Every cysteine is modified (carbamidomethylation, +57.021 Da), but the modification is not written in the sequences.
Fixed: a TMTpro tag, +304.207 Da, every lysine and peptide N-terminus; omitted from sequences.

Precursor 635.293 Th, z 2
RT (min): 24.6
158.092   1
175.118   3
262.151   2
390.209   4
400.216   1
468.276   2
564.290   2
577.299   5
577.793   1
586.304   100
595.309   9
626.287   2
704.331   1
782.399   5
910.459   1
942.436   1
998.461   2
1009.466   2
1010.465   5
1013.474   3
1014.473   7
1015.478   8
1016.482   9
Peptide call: YS[Phospho]TGSQSR
Match confidence: doubtful
Other possibilities: YS[Phospho]SGTQSR [doubtful]; YSS[Phospho]GTQSR [doubtful]; YSSGT[Phospho]QSR [doubtful]
Observed mass: 1268.571 Da
Peak identities under the best match: y1 +R at 175.118; y2 +S at 262.151; y3 +Q at 390.209; b1 +Y at 468.276; y1-NH3 at 158.092; y7-H3PO4 at 704.331; b5-H3PO4 at 782.399; b6-H3PO4 at 910.459; precursor-H3PO4++ at 586.304; precursor-H2O++ at 626.287

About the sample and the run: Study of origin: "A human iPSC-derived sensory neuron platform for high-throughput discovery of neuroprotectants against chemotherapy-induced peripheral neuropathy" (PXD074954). Sample from Homo sapiens. Experimental condition: run type: fraction series; extract: Fe-NTA phosphopeptide enrichment; fraction: 24. The protease used was trypsin. The mass spectrometer used was Orbitrap Ascend, with HCD as the fragmentation method.